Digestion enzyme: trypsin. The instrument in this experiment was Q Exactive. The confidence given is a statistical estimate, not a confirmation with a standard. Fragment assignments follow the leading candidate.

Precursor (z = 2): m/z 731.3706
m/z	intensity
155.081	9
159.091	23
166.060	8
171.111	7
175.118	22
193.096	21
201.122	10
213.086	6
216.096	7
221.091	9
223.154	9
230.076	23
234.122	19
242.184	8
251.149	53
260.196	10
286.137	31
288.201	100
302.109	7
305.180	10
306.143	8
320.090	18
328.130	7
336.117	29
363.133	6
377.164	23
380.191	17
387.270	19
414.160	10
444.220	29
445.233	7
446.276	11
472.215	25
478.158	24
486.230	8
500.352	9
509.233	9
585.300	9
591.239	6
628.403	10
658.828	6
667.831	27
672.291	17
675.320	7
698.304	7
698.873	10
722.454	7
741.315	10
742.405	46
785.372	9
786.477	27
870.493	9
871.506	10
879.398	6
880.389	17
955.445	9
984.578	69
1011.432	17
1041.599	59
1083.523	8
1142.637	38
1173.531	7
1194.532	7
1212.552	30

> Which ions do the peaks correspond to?
y1 +R at 175.118; y2 +L at 288.201; y3 +V at 387.270; y4 +I at 500.352; y5 +Q at 628.403; y7 +SA at 786.477; y9 +PT at 984.578; y10 +G at 1041.599; y11 +T at 1142.637; b3 +GDM(ox) at 320.090; b5 +TG at 478.158; y8-NH3 at 870.493; b5-CH4SO at 414.160; internal-PTS at 286.137

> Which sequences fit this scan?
{"GDM(ox)TGPTSAQIVLR": "99%"}

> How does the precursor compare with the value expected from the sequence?
theoretical_mz=731.3719; error=-1.8 ppm.